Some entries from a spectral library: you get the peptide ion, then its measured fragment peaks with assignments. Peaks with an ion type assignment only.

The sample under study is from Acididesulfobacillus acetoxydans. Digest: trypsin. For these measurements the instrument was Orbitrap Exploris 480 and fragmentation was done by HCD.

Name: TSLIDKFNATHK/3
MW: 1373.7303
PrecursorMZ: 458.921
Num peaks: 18
110.072 44 immonium H
120.081 23 immonium F
129.103 58 y1-H2O
130.087 20 y1-NH3
147.114 26 y1
161.093 71 a2
189.089 54 b2
244.131 25 int. DK
284.169 24 y2
423.235 36 y7 2+
471.746 18 y8-H2O 2+
480.752 40 y8 2+
537.293 100 y9 2+
593.839 62 y10 2+
637.350 24 y11 2+
717.368 43 y6
845.469 19 y7
960.504 56 y8
Reliability: high, 99%

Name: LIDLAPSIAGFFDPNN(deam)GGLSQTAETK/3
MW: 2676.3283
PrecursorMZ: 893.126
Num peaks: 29
120.082 51 immonium F
185.094 12 int. PS
199.182 22 a2
212.105 14 int. PN
229.121 13 int. ID
248.163 22 y2
300.157 30 int. DLA
342.204 55 b3
369.217 12 int. LAPS
413.243 58 int. IDLA
427.293 12 a4
455.288 19 b4
526.333 25 b5
549.292 17 y5
573.306 13 int. PSIAGF
650.811 15 y13-NH3 2+
659.321 100 y13 2+
716.839 13 y14 2+
764.383 50 y7
823.479 12 b8
934.485 23 y9
951.551 11 b10
991.513 36 y10
1076.528 17 y21 2+
1106.534 39 y11
1220.575 18 y12
1300.611 16 y13-NH3
1317.632 62 y13
1432.667 17 y14
Reliability: high, 98%

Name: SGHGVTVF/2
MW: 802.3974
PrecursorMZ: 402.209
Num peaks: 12
110.072 12 immonium H
120.081 100 immonium F
166.087 59 y1
282.124 8 b3
339.142 8 b4
366.209 8 y3
438.211 14 b5
511.266 5 a6
521.250 36 b6-H2O
539.255 22 b6
620.317 18 b7-H2O
638.335 7 b7
Reliability: high, 98%

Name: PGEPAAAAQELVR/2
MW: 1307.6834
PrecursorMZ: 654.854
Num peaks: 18
141.103 8 int. PA-CO
155.082 40 b2
169.098 9 int. PA
175.120 10 y1
185.166 31 int. LV-CO
213.161 18 int. LV
240.136 13 int. PAA
256.131 14 a3
284.126 68 b3
342.205 10 int. ELV
513.294 30 y10 2+
644.375 10 y5
715.414 25 y6
786.451 35 y7
857.488 35 y8
928.525 24 y9
1025.580 100 y10
1211.648 16 y12
Reliability: high, 99%